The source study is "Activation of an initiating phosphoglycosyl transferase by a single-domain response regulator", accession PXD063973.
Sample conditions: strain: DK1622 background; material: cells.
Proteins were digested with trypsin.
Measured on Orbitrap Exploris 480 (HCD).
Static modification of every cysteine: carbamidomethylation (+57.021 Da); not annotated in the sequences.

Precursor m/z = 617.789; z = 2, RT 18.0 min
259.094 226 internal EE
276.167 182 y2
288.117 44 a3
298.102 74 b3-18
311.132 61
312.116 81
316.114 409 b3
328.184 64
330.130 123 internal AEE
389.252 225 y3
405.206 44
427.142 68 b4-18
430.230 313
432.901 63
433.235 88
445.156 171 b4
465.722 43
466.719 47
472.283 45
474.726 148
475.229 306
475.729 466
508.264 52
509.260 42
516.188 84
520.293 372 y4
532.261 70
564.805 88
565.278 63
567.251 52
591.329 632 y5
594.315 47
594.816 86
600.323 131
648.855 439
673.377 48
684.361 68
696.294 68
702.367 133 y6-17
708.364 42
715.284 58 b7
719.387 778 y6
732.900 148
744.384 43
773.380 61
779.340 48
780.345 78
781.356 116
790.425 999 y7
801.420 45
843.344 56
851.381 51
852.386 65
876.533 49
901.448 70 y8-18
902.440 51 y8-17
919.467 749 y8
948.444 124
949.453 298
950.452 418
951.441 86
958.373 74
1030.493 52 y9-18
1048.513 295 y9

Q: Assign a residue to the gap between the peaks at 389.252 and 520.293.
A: Observed 131.041, residue mass 131.040, matched to methionine (M).

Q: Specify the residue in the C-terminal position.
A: R, arginine.

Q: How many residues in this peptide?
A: 11 residues long.

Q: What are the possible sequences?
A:
1) DAEEAQAMLTR (high)

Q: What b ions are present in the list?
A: b3, b4 and b7.

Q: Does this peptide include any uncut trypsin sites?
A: None.

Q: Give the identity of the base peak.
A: m/z 790.425 represents y7, namely the last 7 residues (AQAMLTR), charge 1+.

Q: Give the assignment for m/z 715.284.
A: Identity of m/z 715.284: b7 - the first 7 residues (DAEEAQA), charge 1+.